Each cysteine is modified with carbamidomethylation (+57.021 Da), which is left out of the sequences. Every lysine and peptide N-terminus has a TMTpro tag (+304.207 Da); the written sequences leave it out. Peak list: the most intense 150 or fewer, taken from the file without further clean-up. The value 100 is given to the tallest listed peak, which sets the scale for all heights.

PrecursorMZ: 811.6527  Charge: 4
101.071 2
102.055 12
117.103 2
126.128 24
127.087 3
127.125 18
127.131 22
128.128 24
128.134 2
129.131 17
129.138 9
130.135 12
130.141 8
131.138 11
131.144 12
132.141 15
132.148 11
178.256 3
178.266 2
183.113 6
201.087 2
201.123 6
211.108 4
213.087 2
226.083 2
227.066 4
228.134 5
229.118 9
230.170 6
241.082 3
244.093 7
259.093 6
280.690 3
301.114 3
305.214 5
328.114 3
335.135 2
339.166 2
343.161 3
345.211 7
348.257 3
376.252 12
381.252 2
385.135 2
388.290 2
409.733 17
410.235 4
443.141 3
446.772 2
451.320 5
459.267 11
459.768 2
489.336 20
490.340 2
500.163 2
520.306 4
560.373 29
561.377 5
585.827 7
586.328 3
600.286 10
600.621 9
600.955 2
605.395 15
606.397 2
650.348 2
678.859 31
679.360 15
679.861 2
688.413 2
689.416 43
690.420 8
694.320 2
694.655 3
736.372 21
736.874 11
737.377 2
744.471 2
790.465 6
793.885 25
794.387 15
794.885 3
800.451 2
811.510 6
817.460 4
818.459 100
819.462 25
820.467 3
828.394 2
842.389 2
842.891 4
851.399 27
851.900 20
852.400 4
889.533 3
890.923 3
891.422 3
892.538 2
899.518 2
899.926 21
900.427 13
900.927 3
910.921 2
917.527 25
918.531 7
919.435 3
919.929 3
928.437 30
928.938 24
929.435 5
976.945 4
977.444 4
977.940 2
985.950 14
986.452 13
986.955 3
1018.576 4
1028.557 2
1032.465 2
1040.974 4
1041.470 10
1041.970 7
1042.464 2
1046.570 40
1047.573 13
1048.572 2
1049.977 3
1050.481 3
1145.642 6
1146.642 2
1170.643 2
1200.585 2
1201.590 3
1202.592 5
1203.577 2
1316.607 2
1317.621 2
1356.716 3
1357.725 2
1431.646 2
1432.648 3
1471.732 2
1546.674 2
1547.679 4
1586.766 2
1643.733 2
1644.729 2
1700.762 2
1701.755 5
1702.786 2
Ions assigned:
101.071: immonium Q
102.055: immonium E
126.128: reporter
127.125: reporter
127.131: reporter
128.128: reporter
128.134: reporter
129.131: reporter
129.138: reporter
130.135: reporter
130.141: reporter
131.138: reporter
131.144: reporter
132.141: reporter
132.148: reporter
201.087: internal AE
201.123: internal EV-CO
211.108: internal EV-H2O
213.087: internal PN(deam)
228.134: internal VQ
229.118: internal EV
241.082: internal EE-H2O
244.093: internal QD
259.093: internal EE
301.114: internal QDG
305.214: tag ion
328.114: internal PN(deam)D
343.161: internal VQD
348.257: a1
376.252: b1
381.252: y4 2+
385.135: internal DGPN(deam)
443.141: internal PN(deam)DD
446.772: y5 2+
451.320: y1
489.336: b2
490.340: b2 iso1
500.163: internal PN(deam)DDG
520.306: y6 2+
560.373: b3
561.377: b3 iso1
585.827: y7 2+
586.328: y7 2+ iso1
600.286: y13 3+
600.621: y13 3+ iso1
600.955: y13 3+ iso2
605.395: y3
606.397: y3 iso1
650.348: y8 2+
678.859: y9 2+
679.360: y9 2+ iso1
679.861: y9 2+ iso2
689.416: b4
690.420: b4 iso1
736.372: y10 2+
736.874: y10 2+ iso1
737.377: y10 2+ iso2
744.471: y4-NH3
790.465: a5
793.885: y11 2+
794.387: y11 2+ iso1
794.885: y11 2+ iso2
800.451: b5-H2O
818.459: b5
819.462: b5 iso1
820.467: b5 iso2
842.389: y12-H2O 2+
842.891: y12-NH3 2+
851.399: y12 2+
851.900: y12 2+ iso1
852.400: y12 2+ iso2
889.533: a6
890.923: y13-H2O 2+
891.422: y13-H2O 2+ iso1
892.538: y5
899.518: b6-H2O
899.926: y13 2+
900.427: y13 2+ iso1
900.927: y13 2+ iso2
917.527: b6
918.531: b6 iso1
919.435: y14-H2O 2+
919.929: y14-H2O 2+ iso1
928.437: y14 2+
928.938: y14 2+ iso1
929.435: y14 2+ iso2
976.945: y15-H2O 2+
977.444: y15-H2O 2+ iso1
977.940: y15-H2O 2+ iso2
985.950: y15 2+
986.452: y15 2+ iso1
986.955: y15 2+ iso2
1018.576: a7
1028.557: b7-H2O
1040.974: y16-H2O 2+
1041.470: y16-NH3 2+
1041.970: y16-NH3 2+ iso1
1042.464: y16-NH3 2+ iso2
1046.570: b7
1047.573: b7 iso1
1048.572: b7 iso2
1049.977: y16 2+
1050.481: y16 2+ iso1
1145.642: b8
1146.642: b8 iso1
1170.643: y7
1356.716: y9
1357.725: y9 iso1
1471.732: y10
1586.766: y11
Peptide: ALAEEVEVQDGPN(deam)DDGEMFMRPGK
Probability: 99%
Mods: deamidation on N13 | Chemical formula: C126[13C]14H221N31[15N]4O48S2 | Bonds covered: 22 of 23 | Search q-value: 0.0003 | Source protein: Cytochrome c1, heme protein, mitochondrial (Cyc1, Q9D0M3) | Measured neutral mass: 3242.582 Da | Order not shown by the fragments: P22-G23

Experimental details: Organism: Mus musculus. Sample details: material: heart. The digestion used trypsin. MS/MS on Orbitrap Fusion Lumos, fragmentation by HCD.